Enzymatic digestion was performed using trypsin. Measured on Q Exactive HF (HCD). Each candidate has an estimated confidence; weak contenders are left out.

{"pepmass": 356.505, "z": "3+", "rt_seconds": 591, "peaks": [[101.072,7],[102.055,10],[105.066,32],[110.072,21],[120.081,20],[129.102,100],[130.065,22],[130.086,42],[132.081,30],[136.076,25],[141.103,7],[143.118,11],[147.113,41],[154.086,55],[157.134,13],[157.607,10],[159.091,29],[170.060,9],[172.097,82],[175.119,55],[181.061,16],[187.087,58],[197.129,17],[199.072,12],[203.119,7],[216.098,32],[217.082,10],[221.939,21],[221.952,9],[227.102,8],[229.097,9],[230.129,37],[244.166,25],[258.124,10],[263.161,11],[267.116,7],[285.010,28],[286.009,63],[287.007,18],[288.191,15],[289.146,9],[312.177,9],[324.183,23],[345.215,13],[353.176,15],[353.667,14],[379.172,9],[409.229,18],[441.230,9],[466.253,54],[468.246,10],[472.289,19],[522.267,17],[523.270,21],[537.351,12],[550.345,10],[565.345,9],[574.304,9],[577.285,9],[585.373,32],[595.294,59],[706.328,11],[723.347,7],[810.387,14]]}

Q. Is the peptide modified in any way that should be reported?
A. No.

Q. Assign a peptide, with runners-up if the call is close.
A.
- AWSQEGPHR (confidence 0.99)

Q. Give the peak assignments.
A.
175.12: y1
312.18: y2
409.23: y3
466.25: y4
595.29: y5
723.35: y6
810.39: y7
258.12: b2
577.29: y5-18
289.15: y5-18^2
706.33: y6-17
353.18: y6-18^2
353.67: y6-17^2
230.13: a2
101.07: imm(Q)
102.06: imm(E)
110.07: imm(H)
159.09: imm(W)

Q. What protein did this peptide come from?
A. Laminin subunit alpha-5 (LAMA5, O15230), residues 3446 to 3454.

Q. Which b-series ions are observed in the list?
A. b2.